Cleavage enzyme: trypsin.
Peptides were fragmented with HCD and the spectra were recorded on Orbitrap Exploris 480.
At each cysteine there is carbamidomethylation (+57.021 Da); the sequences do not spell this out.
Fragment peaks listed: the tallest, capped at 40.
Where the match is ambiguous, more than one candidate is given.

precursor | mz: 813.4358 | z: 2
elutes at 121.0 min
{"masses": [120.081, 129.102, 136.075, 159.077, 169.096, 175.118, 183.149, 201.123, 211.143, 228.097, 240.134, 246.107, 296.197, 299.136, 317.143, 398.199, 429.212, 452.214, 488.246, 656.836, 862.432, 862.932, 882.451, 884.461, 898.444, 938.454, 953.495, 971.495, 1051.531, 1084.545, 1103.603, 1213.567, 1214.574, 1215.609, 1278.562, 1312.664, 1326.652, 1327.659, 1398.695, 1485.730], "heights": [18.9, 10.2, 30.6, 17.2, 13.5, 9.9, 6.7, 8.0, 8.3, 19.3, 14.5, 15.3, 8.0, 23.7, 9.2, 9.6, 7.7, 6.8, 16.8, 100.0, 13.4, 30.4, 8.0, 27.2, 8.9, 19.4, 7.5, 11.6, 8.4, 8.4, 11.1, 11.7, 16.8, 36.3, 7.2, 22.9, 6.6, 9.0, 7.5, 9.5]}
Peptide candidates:
* ISLPPFSPWLPSER, 0.99
Modifications: none; Chemical formula: C78H116N18O20; Observed mass: 1624.857 Da; Order not shown by the fragments: I1-S2, P5-F6, P8-L10, P11-E13
Ion assignments:
120.081  immonium F
175.118  y(1)
183.149  int. LP-CO
201.123  b(2)
211.143  int. LP
296.197  b(3)-H2O
429.212  int. PPFS
488.246  y(4)
656.836  y(11)^2+
884.461  y(7)
971.495  y(8)
1215.609  y(10)
1312.664  y(11)
Probable co-eluting peptide: TGSAYYAPAASAIEMAESYLKDK, 3+, precursor 813.06. Ions: b(2) 159.077, b(3) 246.107, b(4) 317.143, y(7) 882.451, y(8) 953.495, y(10) 1213.567, y(11) 1326.652